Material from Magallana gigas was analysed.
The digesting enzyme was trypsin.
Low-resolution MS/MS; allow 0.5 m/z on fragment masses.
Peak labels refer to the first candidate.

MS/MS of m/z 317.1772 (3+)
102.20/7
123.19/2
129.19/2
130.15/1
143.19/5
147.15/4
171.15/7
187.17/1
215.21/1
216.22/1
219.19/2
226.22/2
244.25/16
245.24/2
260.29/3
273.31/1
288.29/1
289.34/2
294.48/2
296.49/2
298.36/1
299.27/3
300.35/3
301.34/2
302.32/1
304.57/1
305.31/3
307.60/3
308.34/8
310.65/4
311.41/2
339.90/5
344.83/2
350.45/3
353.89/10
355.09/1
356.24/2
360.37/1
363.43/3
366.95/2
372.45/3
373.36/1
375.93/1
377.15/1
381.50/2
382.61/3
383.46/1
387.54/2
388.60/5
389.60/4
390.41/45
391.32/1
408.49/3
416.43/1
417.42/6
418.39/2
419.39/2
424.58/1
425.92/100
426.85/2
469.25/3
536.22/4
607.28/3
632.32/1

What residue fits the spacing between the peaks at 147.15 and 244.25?
That is a gap of 97.10, so it matches proline (P) (residue mass 97.05).

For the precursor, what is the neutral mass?
948.510 Da. Working: subtract the proton mass 1.00728 from the m/z, then multiply by 3.

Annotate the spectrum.
147.15 is y1, 244.25 is y2, 390.41 is y6(2+), 425.92 is y7(2+), 171.15 is b2, 353.89 is b6(2+), 226.22 is y2-H2O, 143.19 is a2

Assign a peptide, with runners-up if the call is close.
{"VAFMKEPK": "secure, 99%"}

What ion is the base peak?
That peak, m/z 425.92, is y7(2+): the last 7 residues (AFMKEPK), charge 2+.

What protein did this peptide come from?
Ankyrin-2 (CGI_10019530, K1Q086), residues 1650 to 1657 (other genes whose proteins hold it: 1).

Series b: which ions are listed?
b2 and b6.

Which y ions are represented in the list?
y1, y2, y6 and y7.